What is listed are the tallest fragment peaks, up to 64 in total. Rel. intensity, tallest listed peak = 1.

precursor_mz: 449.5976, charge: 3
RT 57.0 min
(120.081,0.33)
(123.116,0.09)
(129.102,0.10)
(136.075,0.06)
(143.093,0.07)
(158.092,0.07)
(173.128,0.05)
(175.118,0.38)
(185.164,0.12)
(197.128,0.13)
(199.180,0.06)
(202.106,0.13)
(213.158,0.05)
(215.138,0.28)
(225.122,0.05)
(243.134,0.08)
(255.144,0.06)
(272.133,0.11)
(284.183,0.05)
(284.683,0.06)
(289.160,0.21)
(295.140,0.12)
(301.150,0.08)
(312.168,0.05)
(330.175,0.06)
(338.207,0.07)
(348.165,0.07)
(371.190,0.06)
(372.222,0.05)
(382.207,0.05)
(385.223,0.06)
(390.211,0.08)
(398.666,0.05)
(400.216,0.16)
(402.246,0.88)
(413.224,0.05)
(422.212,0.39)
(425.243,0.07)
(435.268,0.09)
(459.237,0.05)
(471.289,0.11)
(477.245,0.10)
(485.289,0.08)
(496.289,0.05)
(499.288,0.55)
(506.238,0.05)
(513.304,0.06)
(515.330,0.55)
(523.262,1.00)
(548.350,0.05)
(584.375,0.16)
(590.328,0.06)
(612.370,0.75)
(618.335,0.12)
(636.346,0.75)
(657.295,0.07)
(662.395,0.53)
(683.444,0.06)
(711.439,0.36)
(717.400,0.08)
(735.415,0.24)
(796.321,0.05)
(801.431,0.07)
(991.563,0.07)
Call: ELISK(+114.04)FLLNR, 0.99
PTMs: a diglycine remnant of ubiquitin on K5; Molecular formula: C61H103N17O17; Precursor mass error: -0.6 ppm; Intensity explained: 36%; Cleavages seen: 7 of 9; Precursor neutral mass: 1345.771 Da
Identified fragments:
y3: 402.25
y4: 515.33
y5: 662.40
y1: 175.12
F immonium: 120.08
a2: 215.14
y2: 289.16
y2-17: 272.13
int SK(+114.04)F: 477.25
b2: 243.13
y7: 991.56
b4-18: 425.24
y1-17: 158.09
b3-18: 338.21
y3-17: 385.22
int ISK(+114.04)F: 590.33
y7^2: 496.29
b2-18: 225.12
int SK(+114.04)F-18: 459.24

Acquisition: Sampled organism(s): Mus musculus. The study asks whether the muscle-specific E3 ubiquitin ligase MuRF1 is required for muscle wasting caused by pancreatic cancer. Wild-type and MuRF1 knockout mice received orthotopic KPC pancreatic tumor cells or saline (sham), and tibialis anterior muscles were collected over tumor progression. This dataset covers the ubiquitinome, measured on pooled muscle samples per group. Experimental condition: material: tibialis anterior muscle (pooled); extract: diGly (K-ε-GG) ubiquitin remnant peptide enrichment. The digestion used trypsin. Instrument: Orbitrap Fusion Lumos; fragmentation: HCD.